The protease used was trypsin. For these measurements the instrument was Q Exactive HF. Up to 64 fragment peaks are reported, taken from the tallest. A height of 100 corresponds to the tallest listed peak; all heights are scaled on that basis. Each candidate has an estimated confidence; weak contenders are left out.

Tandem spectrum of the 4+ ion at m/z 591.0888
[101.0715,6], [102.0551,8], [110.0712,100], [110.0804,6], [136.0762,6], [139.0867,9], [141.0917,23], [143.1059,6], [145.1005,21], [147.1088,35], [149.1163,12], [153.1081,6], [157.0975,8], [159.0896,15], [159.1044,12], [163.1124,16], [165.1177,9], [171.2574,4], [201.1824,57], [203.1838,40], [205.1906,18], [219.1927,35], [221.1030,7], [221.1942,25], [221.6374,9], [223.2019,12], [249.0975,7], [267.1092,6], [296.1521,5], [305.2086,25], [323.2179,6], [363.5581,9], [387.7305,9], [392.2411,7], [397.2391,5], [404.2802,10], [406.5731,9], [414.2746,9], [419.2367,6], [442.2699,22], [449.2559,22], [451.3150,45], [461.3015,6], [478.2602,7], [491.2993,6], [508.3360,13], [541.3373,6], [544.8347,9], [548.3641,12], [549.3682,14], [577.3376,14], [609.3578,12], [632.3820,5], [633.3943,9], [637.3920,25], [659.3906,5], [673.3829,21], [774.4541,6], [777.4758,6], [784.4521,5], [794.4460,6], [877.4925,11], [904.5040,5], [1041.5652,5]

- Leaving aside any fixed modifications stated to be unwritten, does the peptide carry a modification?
  Yes. Present: an iTRAQ 8-plex tag on the N-terminus, an iTRAQ 8-plex tag on K3 and an iTRAQ 8-plex tag on K11.

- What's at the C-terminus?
  Lysine, symbol K.

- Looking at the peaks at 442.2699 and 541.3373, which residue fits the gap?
  The residue matching the gap of 99.0674 is valine (V), residue mass 99.0684.

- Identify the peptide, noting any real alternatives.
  {"[+304.2054]-HVK[+304.2054]DEQIEHWK[+304.2054]": 0.99}

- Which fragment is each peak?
  y_1 (451.3150); y_2 (637.3920); y_3 (774.4541); y_3^2 (387.7305); b_1 (442.2699); b_1^2 (221.6374); b_2 (541.3373); b_4^2 (544.8347); b_4^3 (363.5581); b_5^2 (609.3578); b_5^3 (406.5731); b_6^2 (673.3829); b_6^3 (449.2559); b_8^2 (794.4460); a_1 (414.2746); immonium Q (101.0715); immonium E (102.0551); immonium H (110.0712); immonium W (159.0896); tag ion (305.2086)

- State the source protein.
  Lysine-specific histone demethylase (KDM1A, A0A452DZF7), residues 443 to 453; it is shared, with other genes numbering 5.

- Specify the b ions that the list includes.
  b1, b2, b4, b5, b6 and b8.